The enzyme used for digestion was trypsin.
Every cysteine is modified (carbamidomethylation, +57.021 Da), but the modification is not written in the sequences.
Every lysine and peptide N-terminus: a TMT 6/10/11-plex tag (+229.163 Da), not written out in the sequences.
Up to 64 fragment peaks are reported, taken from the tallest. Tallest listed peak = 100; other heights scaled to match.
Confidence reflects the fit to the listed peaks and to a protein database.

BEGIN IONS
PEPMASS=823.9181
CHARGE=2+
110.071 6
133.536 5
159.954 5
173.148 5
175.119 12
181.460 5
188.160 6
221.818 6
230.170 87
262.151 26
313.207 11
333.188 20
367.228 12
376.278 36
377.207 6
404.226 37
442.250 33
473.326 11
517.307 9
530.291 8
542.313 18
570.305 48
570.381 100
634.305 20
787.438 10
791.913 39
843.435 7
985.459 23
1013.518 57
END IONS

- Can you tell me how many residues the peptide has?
  Length: 10 residues.

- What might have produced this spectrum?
    M(+15.99)EQPEGCPPK (99%)

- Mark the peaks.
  {"tag ion": 230.170, "y1": 376.278, "b1": 377.207, "b2-64": 442.250, "y2": 473.326, "b3-64": 570.305, "y3": 570.381, "b3": 634.305, "y5": 787.438, "prec-64^2": 791.913, "y7": 1013.518}

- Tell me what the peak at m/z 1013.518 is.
  Ion: y7. m/z: 1013.518. Corresponds to the last 7 residues (PEGCPPK), charge 1+.

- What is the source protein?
  Tyrosine-protein kinase ABL2 (ABL2, P42684), residues 504 to 513.

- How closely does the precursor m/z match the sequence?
  The expected m/z is 823.9178, making the error +0.4 ppm.